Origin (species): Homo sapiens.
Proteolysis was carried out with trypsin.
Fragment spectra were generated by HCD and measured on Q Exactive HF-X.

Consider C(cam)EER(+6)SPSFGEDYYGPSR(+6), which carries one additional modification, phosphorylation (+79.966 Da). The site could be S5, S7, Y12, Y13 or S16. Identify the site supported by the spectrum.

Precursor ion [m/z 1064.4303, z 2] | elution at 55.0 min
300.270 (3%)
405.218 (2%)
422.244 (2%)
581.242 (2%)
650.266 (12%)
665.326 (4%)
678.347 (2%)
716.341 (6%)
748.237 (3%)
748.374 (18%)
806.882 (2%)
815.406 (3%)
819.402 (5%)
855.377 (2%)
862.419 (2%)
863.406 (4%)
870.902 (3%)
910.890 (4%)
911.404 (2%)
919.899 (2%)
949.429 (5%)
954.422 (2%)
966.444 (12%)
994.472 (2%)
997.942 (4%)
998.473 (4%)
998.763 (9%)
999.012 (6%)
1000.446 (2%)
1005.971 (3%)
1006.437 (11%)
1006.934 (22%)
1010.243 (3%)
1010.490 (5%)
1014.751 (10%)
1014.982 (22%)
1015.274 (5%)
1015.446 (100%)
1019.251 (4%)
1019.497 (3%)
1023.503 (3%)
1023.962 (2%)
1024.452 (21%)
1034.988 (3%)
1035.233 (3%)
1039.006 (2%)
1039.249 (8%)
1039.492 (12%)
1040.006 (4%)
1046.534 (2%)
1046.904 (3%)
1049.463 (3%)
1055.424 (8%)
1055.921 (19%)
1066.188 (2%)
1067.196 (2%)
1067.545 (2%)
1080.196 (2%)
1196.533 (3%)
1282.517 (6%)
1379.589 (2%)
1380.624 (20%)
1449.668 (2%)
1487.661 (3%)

The modification must be on S5, not on S7, to fit b_5 at 748.237 and y_12 at 1380.624. Looking at y_6 at 748.374, y_7 at 863.406 and y_12 at 1380.624, the match is with S5, not with Y12. With the modification on S5 there is a fit to y_6 at 748.374, y_7 at 863.406 and y_12 at 1380.624; with it on Y13 there is not. Localized to S5: C(cam)EER(+6)S(ph)PSFGEDYYGPSR(+6).

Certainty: 99%
Matched peaks: 405.22 (y_4-NH3), 422.24 (y_4), 581.24 (b_4), 650.27 (b_5-H3PO4), 748.24 (b_5), 748.37 (y_6), 855.38 (y_14 2+), 863.41 (y_7), 870.90 (y_15-H3PO4 2+), 910.89 (y_15-H2O 2+), 919.90 (y_15 2+), 1015.45 (p-H3PO4 2+), 1049.46 (y_9), 1055.42 (p-H2O 2+), 1055.92 (p-NH3 2+), 1196.53 (y_10), 1282.52 (b_11-H3PO4), 1380.62 (y_12)